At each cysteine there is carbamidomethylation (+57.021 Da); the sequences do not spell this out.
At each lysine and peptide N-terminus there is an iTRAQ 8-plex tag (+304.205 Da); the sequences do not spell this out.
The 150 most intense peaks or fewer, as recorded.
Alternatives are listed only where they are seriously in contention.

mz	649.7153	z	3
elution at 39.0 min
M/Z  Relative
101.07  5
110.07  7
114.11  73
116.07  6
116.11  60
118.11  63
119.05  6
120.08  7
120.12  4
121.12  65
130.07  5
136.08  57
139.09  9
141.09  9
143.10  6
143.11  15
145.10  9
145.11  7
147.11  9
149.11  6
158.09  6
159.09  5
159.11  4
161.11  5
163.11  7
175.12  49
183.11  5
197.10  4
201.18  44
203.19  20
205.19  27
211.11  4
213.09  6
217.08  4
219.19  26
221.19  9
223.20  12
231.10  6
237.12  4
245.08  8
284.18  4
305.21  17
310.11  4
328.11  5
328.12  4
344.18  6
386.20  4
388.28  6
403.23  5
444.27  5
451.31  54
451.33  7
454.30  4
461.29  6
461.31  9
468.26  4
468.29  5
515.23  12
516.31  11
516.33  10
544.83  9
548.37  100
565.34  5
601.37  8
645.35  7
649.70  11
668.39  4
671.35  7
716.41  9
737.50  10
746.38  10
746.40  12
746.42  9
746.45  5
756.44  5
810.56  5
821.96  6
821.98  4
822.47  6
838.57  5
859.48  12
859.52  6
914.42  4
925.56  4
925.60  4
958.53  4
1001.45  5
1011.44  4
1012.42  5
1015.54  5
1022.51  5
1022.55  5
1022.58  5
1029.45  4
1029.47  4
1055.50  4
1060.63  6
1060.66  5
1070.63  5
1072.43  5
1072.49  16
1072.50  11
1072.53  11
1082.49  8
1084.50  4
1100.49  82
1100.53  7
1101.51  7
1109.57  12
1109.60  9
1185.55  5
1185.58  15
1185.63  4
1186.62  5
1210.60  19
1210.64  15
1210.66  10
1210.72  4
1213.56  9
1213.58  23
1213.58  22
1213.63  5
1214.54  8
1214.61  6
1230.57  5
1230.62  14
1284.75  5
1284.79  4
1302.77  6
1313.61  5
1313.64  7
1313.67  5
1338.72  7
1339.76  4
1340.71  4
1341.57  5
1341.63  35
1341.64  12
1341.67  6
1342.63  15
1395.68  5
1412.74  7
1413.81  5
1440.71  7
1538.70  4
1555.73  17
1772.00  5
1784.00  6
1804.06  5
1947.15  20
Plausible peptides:
1. KTSYLTELIDR	99%
Modified residues: only the fixed ones; Chemical formula: C73[13C]14H147N21[15N]2O26; Theoretical neutral mass: 1946.1298 Da; Mass error: -2.9 ppm; Matched intensity: 31%; Neutral mass: 1946.124 Da; Order taken from the database: I9-D10
Annotated peaks:
* 175.12 = y1
* 403.23 = y3
* 516.31 = y4
* 645.35 = y5
* 746.40 = y6
* 859.48 = y7
* 1022.55 = y8
* 1109.57 = y9
* 1210.64 = y10
* 737.50 = b1
* 838.57 = b2
* 925.60 = b3
* 544.83 = b4++
* 601.37 = b5++
* 1302.77 = b6
* 716.41 = b7++
* 158.09 = y1-NH3
* 386.20 = y3-NH3
* 454.30 = b3-H2O++
* 1070.63 = b4-H2O
* 1284.75 = b6-H2O
* 1413.81 = b7-H2O
* 810.56 = a2
* 136.08 = immonium Y
* 305.21 = tag ion
* 114.11 = reporter ion
* 116.11 = reporter ion
* 118.11 = reporter ion
* 121.12 = reporter ion

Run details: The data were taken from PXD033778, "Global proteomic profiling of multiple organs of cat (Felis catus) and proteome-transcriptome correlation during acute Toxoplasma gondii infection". Species: Felis catus. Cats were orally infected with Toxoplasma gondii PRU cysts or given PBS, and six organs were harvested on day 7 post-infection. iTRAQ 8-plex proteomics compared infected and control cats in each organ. Sample details: time: 7 days post-infection. Cleavage enzyme: trypsin. These spectra were measured on TripleTOF 5600.